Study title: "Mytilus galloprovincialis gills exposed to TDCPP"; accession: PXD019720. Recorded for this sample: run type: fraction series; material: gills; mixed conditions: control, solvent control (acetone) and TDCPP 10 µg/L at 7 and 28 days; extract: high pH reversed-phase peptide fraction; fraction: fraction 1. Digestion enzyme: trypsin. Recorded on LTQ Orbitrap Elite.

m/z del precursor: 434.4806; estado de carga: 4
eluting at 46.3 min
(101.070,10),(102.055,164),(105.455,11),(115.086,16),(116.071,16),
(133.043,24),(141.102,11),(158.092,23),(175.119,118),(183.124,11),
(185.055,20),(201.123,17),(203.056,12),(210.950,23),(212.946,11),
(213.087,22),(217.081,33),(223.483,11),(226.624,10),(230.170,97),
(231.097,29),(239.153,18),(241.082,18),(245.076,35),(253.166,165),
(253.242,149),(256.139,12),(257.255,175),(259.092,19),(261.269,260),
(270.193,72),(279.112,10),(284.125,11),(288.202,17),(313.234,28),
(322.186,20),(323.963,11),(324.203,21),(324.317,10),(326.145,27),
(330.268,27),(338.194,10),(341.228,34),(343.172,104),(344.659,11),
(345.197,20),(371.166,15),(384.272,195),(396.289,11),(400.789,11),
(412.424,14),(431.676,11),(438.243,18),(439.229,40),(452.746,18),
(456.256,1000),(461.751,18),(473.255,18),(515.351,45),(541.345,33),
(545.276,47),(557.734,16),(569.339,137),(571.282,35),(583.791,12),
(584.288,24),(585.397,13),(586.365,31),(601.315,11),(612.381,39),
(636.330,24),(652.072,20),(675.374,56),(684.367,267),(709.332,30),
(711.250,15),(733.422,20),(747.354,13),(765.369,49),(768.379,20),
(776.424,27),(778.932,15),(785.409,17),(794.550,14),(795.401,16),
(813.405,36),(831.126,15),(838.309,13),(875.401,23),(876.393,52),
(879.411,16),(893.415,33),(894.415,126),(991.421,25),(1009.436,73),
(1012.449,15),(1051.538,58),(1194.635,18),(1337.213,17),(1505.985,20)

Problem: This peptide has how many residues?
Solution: Peptide length = 12 residues.

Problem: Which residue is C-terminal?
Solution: It is arginine (R).

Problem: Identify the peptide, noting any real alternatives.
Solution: IRADLDEETC(+57.02)K(+229.16)R (high, 99%)

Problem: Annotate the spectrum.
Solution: imm E 102.055; imm C(cam) 133.043; y1-NH3 158.092; y1 175.119; internal ET-H2O 213.087; internal DE-CO 217.081; tag ion 230.170; internal ET 231.097; internal EE-H2O 241.082; internal DE 245.076; b2-NH3 253.166; internal EE 259.092; b2 270.193; a3 313.234; b3-NH3 324.203; y3-NH3(2+) 338.194; b3 341.228; internal RAD 343.172; b4-H2O 438.243; b4-NH3 439.229; y5-H2O(2+) 452.746; b4 456.256; y5(2+) 461.751; y2-NH3 515.351; a5 541.345; b5 569.339; y7(2+) 583.791; y3-NH3 675.374; b6 684.367; y4-NH3 776.424; a7 785.409; b7-H2O 795.401; b7 813.405; y6 1051.538

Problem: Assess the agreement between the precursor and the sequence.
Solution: Expected m/z 434.4806; deviation 0.0 ppm.

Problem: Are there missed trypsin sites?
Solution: Total missed: 2 (after R2 and K11).

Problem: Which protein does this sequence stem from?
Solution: Uncharacterized protein (MGAL_10B077567, A0A8B6HIW0), residues 229 to 240.